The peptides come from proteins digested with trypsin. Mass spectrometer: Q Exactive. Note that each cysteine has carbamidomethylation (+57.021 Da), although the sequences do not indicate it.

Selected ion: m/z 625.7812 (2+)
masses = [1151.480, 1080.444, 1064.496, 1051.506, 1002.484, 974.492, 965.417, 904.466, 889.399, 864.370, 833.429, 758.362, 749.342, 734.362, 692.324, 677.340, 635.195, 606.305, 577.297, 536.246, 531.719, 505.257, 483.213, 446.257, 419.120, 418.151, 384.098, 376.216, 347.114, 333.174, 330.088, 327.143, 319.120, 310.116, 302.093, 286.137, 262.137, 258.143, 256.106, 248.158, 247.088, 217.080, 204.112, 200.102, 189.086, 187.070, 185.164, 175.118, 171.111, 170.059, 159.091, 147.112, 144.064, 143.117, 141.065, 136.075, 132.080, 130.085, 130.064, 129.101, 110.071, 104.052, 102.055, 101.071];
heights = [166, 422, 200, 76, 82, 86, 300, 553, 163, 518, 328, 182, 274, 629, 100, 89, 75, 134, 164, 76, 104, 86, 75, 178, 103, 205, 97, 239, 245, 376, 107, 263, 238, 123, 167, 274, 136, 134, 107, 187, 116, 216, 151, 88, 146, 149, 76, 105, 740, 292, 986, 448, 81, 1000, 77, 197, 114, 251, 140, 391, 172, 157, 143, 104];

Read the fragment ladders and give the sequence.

The neutral mass of the precursor (m/z 625.7812, 2+) is 1249.548 Da.

Beginning at water plus a proton (19.018), read the y ions from the C-terminus:
y1 147.112: +128.094 = K
y2 262.137: +115.025 = D
y3 333.174: +71.037 = A
y4 446.257: +113.083 = L/I
y5 577.297: +131.040 = M
y6 692.324: +115.027 = D
y7 749.342: +57.018 = G
y8 864.370: +115.028 = tentatively D
y9 965.417: +101.047 = T
y10 1080.444: +115.027 = D
y11 1151.480: +71.036 = A
End of the y ladder to MH+: 99.08 = V

b-ion series, N-terminus onward, starting at 1.007 (a proton):
b2 171.111: +170.104 = possibly A + V, or G + L/I
b3 286.137: +115.026 = D

From these steps alone: VADT(115.028 Da)GDMLADK. Read L as L or I.

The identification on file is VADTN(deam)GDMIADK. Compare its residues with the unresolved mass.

Gap 115.028 -> N(deam) (115.027)
Calculated mass 1249.550 Da; observed 1249.548 Da.

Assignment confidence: confident
Peak assignments:
mz,ion
104.052,imm. M
129.101,y1-H2O
130.085,y1-NH3
143.117,a2
147.112,y1
171.111,b2
187.070,internal-AD
189.086,internal-DT-CO
217.080,internal-DT
258.143,a3
262.137,y2
286.137,b3
333.174,y3
419.120,internal-N(deam)GDM
446.257,y4
483.213,y9++
531.719,y10-H2O++
577.297,y5
692.324,y6
749.342,y7
864.370,y8
965.417,y9
1080.444,y10
1151.480,y11